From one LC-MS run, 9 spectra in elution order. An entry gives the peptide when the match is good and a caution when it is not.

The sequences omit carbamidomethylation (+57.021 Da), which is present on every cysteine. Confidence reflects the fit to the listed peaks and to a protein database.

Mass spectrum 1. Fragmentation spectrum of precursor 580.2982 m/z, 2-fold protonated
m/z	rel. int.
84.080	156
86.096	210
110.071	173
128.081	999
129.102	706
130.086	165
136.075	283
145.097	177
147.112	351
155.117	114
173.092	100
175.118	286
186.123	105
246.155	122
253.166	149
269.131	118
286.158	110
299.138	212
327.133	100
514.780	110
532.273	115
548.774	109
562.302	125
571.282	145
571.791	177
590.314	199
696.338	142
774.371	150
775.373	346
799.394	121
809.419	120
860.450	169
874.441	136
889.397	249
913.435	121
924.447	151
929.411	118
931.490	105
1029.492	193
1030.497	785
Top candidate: no confident match

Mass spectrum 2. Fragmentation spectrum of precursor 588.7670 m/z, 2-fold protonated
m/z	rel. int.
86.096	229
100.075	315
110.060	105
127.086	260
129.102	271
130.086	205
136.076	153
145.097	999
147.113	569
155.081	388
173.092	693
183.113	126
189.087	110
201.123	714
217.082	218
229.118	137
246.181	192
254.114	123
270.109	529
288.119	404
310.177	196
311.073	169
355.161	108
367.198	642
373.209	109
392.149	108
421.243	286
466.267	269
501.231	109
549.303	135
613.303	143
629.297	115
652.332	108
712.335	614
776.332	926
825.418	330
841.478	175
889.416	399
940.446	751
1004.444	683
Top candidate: ATDIM(diox)M(ox)VGYK
Match confidence: very likely, 90%
Annotation: 86.096 is L/I immonium | 129.102 is y1-H2O | 130.086 is y1-NH3 | 136.076 is Y immonium | 145.097 is a2 | 147.113 is y1 | 155.081 is b2-H2O | 173.092 is b2 | 189.087 is int. TD-CO | 201.123 is int. DI-CO | 217.082 is int. TD | 229.118 is int. DI | 270.109 is b3-H2O | 288.119 is b3 | 310.177 is y2 | 311.073 is int. M(diox)M(ox) | 367.198 is y3 | 392.149 is int. DIM(diox) | 466.267 is y4 | 549.303 is y5-CH4SO | 613.303 is y5 | 712.335 is y6-CH4SO | 776.332 is y6 | 825.418 is y7-CH4SO | 889.416 is y7 | 940.446 is y8-CH4SO | 1004.444 is y8

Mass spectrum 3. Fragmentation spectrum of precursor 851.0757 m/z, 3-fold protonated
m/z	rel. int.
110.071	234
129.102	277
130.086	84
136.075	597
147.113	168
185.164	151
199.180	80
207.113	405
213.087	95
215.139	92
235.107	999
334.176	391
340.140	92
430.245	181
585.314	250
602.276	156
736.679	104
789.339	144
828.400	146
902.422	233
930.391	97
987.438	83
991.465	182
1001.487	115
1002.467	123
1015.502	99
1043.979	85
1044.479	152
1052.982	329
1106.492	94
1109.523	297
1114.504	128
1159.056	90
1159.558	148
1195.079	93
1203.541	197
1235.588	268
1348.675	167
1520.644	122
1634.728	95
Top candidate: YAVITSVDRDDLPDYGADHW(ox)VK
Match confidence: likely, 65%
Also possible: YAVITSVDRDDLPDYGADH(ox)WVK [long shot, 10%]; another sequence or form [long shot, 25%]
Positional isomers that this scan does not fully resolve.
Annotation (top candidate): 110.071 is H immonium | 129.102 is y1-H2O | 130.086 is y1-NH3 | 136.075 is Y immonium | 147.113 is y1 | 207.113 is a2 | 213.087 is int. PD | 215.139 is int. IT | 235.107 is b2 | 334.176 is b3 | 340.140 is int. HW(ox) | 430.245 is y3-H2O | 585.314 is y4 | 602.276 is y10++ | 828.400 is y7 | 991.465 is y8 | 1002.467 is y17++ | 1043.979 is b19-NH3++ | 1044.479 is b19-NH3++ 13C | 1052.982 is y18++ | 1106.492 is y9 | 1109.523 is y19++ | 1159.056 is y20++ | 1159.558 is y20++ 13C | 1203.541 is y10 | 1235.588 is b11 | 1348.675 is b12

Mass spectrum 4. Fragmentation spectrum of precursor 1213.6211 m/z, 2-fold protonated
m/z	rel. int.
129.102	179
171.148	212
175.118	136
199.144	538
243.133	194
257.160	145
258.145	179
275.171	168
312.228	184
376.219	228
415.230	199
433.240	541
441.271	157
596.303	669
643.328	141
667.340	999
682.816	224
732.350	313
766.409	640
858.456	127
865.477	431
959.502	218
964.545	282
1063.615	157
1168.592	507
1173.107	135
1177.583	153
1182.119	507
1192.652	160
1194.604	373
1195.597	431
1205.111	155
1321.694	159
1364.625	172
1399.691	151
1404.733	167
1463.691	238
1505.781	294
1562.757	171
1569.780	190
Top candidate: VVLESDSKTMEEVVVIAYGTQK at M+1
Match confidence: very likely, 85%
Also possible: another sequence or form [long shot, 15%]
Annotation: 129.102 is y1-H2O | 171.148 is a2 | 199.144 is b2 | 243.133 is int. LE | 257.160 is y2-H2O | 258.145 is y2-NH3 | 275.171 is y2 | 312.228 is b3 | 376.219 is y3 | 415.230 is y4-H2O | 433.240 is y4 | 441.271 is b4 | 596.303 is y5 | 643.328 is b6 | 667.340 is y6 | 858.456 is b8 | 959.502 is b9

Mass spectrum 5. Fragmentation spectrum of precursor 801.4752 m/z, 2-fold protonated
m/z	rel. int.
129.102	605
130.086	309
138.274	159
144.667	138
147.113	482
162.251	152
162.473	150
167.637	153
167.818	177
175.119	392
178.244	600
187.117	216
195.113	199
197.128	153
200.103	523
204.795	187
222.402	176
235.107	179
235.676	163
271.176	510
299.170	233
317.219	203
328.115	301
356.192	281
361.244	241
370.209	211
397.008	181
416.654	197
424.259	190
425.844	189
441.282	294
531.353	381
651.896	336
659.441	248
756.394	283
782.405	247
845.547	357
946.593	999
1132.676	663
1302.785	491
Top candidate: AAGVGLWTSVKGLTIK at M+1
Match confidence: near certain, 99%
Annotation: 129.102 is y1-H2O | 130.086 is y1-NH3 | 147.113 is y1 | 200.103 is b3 | 271.176 is a4 | 299.170 is b4 | 356.192 is b5 | 361.244 is y3 | 531.353 is y5 | 651.896 is y12++ | 659.441 is y6 | 756.394 is b8 | 845.547 is y8 | 946.593 is y9 | 1132.676 is y10 | 1302.785 is y12

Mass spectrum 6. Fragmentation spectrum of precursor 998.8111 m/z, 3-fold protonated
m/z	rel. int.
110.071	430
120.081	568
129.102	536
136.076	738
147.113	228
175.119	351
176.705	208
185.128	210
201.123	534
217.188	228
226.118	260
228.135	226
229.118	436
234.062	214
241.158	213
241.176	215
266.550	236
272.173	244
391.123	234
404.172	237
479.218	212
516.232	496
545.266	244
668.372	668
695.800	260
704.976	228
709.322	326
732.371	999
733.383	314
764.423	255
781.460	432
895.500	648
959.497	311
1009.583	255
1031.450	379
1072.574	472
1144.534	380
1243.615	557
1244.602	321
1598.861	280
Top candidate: DLIDN(deam)HHANLVCGPDSYLNLPEM(ox)IAR
Match confidence: toss-up, 60%
Also possible: DLIDNHHAN(deam)LVCGPDSYLNLPEM(ox)IAR [long shot, 20%]; another sequence or form [long shot, 20%]
Positional isomers that this scan does not fully resolve.
Annotation (top candidate): 110.071 is H immonium | 136.076 is Y immonium | 175.119 is y1 | 185.128 is int. IA | 201.123 is a2 | 228.135 is int. NL | 229.118 is b2 | 516.232 is b9++ | 668.372 is y6-CH4SO | 709.322 is b6 | 732.371 is y6 | 781.460 is y7-CH4SO | 895.500 is y8-CH4SO | 959.497 is y8 | 1031.450 is b9 | 1072.574 is y9 | 1144.534 is b10 | 1243.615 is b11

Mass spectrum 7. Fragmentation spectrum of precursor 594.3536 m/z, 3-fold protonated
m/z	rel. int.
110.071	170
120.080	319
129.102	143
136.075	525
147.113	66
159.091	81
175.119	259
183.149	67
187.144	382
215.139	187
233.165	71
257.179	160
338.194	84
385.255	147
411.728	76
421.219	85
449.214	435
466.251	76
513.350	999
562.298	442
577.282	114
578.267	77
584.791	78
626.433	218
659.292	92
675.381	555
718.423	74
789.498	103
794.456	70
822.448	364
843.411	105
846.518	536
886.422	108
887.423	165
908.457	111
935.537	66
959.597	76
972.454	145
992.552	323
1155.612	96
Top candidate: (+26)-IGDHIIFIGYLPIRK
Match confidence: likely, 80%
Also possible: another sequence or form [long shot, 20%]
Annotation: 110.071 is H immonium | 120.080 is F immonium | 129.102 is y1-H2O | 136.075 is Y immonium | 147.113 is y1 | 257.179 is y4++ | 338.194 is b6++ | 411.728 is b7++ | 421.219 is a4 | 449.214 is b4 | 513.350 is y4 | 562.298 is b5 | 626.433 is y5 | 675.381 is b6 | 789.498 is y6 | 794.456 is a7 | 822.448 is b7 | 846.518 is y7 | 935.537 is b8 | 959.597 is y8 | 992.552 is b9 | 1155.612 is b10

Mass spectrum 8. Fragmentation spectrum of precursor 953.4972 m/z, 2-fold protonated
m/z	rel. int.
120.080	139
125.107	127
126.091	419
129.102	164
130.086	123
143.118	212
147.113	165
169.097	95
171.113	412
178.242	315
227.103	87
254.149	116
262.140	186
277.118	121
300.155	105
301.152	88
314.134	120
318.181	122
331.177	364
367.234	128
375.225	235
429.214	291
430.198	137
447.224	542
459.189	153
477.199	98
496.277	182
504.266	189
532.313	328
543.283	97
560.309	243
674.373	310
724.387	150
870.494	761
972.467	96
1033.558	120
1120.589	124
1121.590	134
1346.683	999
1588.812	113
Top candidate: (ac)-KFEIPESYPVGIELDK
Match confidence: likely, 80%
Also possible: K(ac)FEIPESYPVGIELDK [long shot, 5%]
Positional isomers that this scan does not fully resolve.
Annotation (top candidate): 120.080 is F immonium | 129.102 is y1-H2O | 130.086 is y1-NH3 | 143.118 is a1 | 147.113 is y1 | 171.113 is b1 | 227.103 is int. PE | 254.149 is int. PVG | 262.140 is y2 | 277.118 is int. FE | 300.155 is int. GIE | 301.152 is b2-NH3 | 314.134 is int. PES | 318.181 is b2 | 367.234 is int. PVGI | 375.225 is y3 | 429.214 is b3-H2O | 430.198 is b3-NH3 | 447.224 is b3 | 477.199 is int. PESY | 496.277 is int. PVGIE | 504.266 is y4 | 532.313 is a4 | 543.283 is b4-NH3 | 560.309 is b4 | 674.373 is y6 | 870.494 is y8 | 1033.558 is y9 | 1120.589 is y10 | 1121.590 is y10 13C | 1346.683 is y12 | 1588.812 is y14

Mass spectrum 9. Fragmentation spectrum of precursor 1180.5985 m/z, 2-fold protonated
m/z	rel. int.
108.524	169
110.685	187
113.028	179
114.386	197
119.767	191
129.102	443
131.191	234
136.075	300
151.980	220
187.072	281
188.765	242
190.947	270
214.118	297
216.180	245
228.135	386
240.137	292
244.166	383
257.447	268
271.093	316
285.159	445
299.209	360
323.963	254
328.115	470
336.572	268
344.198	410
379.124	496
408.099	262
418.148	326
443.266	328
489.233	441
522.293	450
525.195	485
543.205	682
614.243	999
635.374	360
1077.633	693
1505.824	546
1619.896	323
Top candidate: (+26)-EDGSQAQLGEELPFVVIEFVK
Match confidence: toss-up, 40%
Also possible: another sequence or form [toss-up, 60%]
Annotation: 129.102 is y1-H2O | 271.093 is b2 | 328.115 is b3 | 344.198 is int. PFV | 443.266 is int. PFVV | 522.293 is y4 | 525.195 is b5-H2O | 543.205 is b5 | 614.243 is b6 | 635.374 is y5 | 1077.633 is y9 | 1505.824 is y13

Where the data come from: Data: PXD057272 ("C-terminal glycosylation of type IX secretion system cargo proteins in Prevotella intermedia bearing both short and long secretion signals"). Organism of origin: Prevotella intermedia ATCC 25611 = DSM 20706. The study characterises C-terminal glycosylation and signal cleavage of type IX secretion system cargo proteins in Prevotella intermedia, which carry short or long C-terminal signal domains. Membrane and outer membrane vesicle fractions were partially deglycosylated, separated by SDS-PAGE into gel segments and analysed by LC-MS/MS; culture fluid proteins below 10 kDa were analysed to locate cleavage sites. Sample conditions: strain: ATCC 25611; medium: brain-heart infusion and tryptic soy broth with hemin, vitamin K and cysteine; time: 24 h growth. Cleaved with trypsin. Acquisition was done on Orbitrap Fusion Lumos.